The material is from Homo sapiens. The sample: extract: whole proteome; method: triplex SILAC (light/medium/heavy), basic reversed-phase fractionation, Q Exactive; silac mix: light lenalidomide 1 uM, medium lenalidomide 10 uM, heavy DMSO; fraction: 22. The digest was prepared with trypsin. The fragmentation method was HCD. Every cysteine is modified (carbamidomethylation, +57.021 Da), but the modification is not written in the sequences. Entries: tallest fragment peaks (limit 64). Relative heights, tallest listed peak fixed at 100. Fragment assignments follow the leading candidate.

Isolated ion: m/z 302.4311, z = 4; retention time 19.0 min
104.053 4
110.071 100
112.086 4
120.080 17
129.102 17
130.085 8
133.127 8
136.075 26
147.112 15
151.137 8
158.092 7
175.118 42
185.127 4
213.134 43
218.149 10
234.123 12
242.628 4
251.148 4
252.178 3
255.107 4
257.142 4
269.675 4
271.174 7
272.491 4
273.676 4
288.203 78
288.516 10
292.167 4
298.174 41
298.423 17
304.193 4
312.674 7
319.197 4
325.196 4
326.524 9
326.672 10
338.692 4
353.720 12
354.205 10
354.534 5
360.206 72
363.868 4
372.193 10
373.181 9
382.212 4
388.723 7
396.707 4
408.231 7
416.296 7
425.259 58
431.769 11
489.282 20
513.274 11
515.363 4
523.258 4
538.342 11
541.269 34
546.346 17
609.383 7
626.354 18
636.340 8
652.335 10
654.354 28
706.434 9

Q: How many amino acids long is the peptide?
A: A total of 10 residues.

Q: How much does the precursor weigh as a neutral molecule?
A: 1205.695 Da, i.e. (m/z − 1.00728) × 4.

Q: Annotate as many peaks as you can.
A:
* 110.071 = Imm-H
* 112.086 = Imm-R-NH3
* 158.092 = y1-NH3
* 175.118 = y1
* 185.127 = int(AL)
* 213.134 = y3^2
* 242.628 = b4-NH3^2
* 251.148 = int(LH)
* 269.675 = y4^2
* 271.174 = y2-NH3
* 288.203 = y2
* 298.174 = p-NH3^4
* 298.423 = p-NH3^4 iso1
* 325.196 = int(RPA)
* 326.524 = y8^3
* 326.672 = b6-NH3^2
* 353.720 = y6^2
* 360.206 = y9^3
* 373.181 = int(TDR)
* 408.231 = y3-NH3
* 425.259 = y3
* 431.769 = y7^2
* 489.282 = y8^2
* 538.342 = y4
* 609.383 = y5
* 652.335 = b6-NH3
* 706.434 = y6

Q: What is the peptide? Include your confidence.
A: KTDRPALHLR 99%

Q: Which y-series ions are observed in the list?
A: y1, y2, y3, y4, y5, y6, y7, y8 and y9.

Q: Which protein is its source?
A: Histone-lysine N-methyltransferase 2D (KMT2D, O14686), residues 2096 to 2105.

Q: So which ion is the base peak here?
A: The peak at m/z 110.071 is assigned to Imm-H, which represents the immonium ion of histidine.